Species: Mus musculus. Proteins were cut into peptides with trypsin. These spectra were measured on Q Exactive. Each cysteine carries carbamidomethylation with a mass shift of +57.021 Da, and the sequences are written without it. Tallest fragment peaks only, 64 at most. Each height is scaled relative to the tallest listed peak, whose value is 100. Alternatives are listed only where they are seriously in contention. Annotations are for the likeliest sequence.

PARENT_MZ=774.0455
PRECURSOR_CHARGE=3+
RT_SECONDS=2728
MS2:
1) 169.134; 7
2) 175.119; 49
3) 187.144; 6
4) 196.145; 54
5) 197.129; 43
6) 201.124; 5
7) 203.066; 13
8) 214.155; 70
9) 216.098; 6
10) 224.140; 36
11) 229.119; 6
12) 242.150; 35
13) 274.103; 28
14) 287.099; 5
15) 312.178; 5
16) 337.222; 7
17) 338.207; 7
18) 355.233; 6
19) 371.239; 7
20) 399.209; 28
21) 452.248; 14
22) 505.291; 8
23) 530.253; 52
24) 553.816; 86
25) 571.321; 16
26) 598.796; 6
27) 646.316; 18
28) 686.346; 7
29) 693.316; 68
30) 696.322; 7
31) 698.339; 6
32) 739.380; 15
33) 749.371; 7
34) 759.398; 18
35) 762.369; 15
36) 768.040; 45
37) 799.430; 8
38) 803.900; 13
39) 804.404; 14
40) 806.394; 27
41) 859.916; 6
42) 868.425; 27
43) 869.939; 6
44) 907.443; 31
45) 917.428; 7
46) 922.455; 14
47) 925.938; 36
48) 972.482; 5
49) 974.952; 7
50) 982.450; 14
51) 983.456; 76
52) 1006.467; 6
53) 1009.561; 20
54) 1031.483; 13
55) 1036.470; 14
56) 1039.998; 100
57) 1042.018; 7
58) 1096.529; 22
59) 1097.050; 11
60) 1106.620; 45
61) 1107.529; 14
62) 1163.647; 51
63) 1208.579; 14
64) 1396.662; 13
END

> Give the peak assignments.
y(1) 175.119, y(2) 312.178, y(3) 399.209, y(4) 530.253, y(5) 693.316, y(6) 806.394, y(7) 907.443, y(8) 1036.470, y(9) 1107.529, y(10) 1208.579, y(12)(2+) 739.380, y(13)(2+) 803.900, y(14)(2+) 868.425, y(15)(2+) 925.938, y(16)(2+) 983.456, y(17)(2+) 1039.998, y(18)(2+) 1096.529, b(2) 242.150, b(3) 355.233, y(14)-NH3(2+) 859.916, y(15)-NH3(2+) 917.428, y(16)-NH3(2+) 974.952, y(17)-NH3(2+) 1031.483, b(2)-H2O 224.140, b(3)-H2O 337.222, b(3)-NH3 338.207, b(4)-H2O 452.248, b(6)-H2O 696.322, b(8)-NH3 982.450, b(10)-NH3(2+) 598.796, b(12)-NH3 1396.662, b(12)-H2O(2+) 698.339, b(13)-NH3(2+) 749.371, a(2) 214.155, p-H2O(3+) 768.040, LD-CO internal 201.124, LD internal 229.119, RIT internal 371.239, y(13)(2+) isotope 804.404

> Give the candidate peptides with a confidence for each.
1) QLLDDEERITAETLYMSHR: 99%

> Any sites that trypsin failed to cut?
Total missed: 1 (after R8).

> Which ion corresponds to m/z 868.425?
The identity of the m/z 868.425 peak is y(14)(2+): the last 14 residues (EERITAETLYMSHR), charge 2+.

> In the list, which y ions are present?
y1, y2, y3, y4, y5, y6, y7, y8, y9, y10, y12, y13, y14, y15, y16, y17 and y18.

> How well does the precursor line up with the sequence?
With a calculated m/z of 774.0461, the error comes to -0.8 ppm.